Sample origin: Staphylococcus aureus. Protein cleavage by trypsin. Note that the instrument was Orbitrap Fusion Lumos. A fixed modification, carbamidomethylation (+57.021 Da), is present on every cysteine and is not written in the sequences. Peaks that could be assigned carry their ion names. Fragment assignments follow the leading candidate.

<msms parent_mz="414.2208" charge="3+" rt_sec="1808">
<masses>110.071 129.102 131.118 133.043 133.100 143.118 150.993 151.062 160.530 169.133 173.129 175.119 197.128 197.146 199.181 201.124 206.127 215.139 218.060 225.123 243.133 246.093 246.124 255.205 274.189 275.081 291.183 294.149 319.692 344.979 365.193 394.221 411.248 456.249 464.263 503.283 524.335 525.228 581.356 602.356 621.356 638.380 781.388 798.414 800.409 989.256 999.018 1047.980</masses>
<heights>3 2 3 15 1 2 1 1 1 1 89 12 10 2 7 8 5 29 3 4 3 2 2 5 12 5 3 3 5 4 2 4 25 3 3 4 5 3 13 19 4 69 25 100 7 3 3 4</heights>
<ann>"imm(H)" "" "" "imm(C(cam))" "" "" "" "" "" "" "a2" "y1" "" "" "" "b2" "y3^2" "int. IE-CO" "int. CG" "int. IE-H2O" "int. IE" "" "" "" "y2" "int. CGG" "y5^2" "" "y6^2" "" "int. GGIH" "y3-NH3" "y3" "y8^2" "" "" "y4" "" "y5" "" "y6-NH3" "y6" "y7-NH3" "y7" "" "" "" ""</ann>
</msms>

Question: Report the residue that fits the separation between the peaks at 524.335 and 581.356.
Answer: The match is glycine (G): gap 57.021, residue mass 57.021.

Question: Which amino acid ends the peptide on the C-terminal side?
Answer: Arginine (R).

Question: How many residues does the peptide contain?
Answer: Its length is 11 residues.

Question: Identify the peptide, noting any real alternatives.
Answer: SIELCGGIHVR, secure, 99%

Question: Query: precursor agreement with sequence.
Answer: Compared with the calculated m/z (414.2204), the error amounts to +0.9 ppm.

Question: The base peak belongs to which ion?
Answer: m/z 798.414 = y7; the last 7 residues (CGGIHVR), charge 1+.

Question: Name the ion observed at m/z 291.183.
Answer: The signal at m/z 291.183 is annotated y5^2: the last 5 residues (GIHVR), charge 2+.

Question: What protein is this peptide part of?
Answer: Alanine--tRNA ligase (alaS, P67010), residues 663 to 673.